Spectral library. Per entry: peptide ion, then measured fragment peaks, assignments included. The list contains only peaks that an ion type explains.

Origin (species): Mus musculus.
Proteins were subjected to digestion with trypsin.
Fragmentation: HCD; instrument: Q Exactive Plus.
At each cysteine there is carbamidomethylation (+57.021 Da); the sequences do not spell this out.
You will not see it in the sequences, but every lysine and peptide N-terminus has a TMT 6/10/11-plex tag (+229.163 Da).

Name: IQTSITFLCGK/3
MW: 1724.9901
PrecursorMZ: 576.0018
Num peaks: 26
120.081 999 imm F
133.043 131 imm C(cam)
221.128 119 internal TF-CO
230.169 503 whole tag
249.122 70 internal TF
297.166 139 y3++
315.258 62 a1
343.253 160 b1
376.274 278 y1
433.296 650 y2
471.311 157 b2
554.348 49 b3-H2O
572.358 156 b3
593.326 727 y3
631.395 44 a4
641.380 113 b4-H2O
659.390 406 b4
706.409 190 y4
744.479 53 a5
754.464 41 b5-H2O
772.473 174 b5
853.478 54 y5
855.510 336 b6-H2O
873.520 198 b6
1002.577 58 b7-H2O
1020.588 62 b7
Match confidence: 99%

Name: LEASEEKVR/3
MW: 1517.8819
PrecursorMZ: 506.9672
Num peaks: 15
102.055 148 imm E
158.092 107 y1-NH3
175.119 549 y1
230.170 999 whole tag
315.259 74 a1
316.226 90 y3++
343.253 119 b1
380.746 139 y4++
472.295 154 b2
524.302 140 y7++
543.332 107 b3
588.824 87 y8++
623.358 177 b7++
630.364 94 b4
759.408 67 b5
Match confidence: 99%

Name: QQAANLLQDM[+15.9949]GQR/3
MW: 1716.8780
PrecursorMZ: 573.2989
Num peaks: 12
175.118 267 y1
230.169 999 whole tag
358.228 109 b1
443.235 231 y4-CH4SO
486.286 293 b2
557.322 300 b3
558.261 109 y5-CH4SO
628.359 221 b4
686.320 250 y6-CH4SO
742.402 612 b5
750.318 105 y6
855.487 108 b6
Match confidence: 95%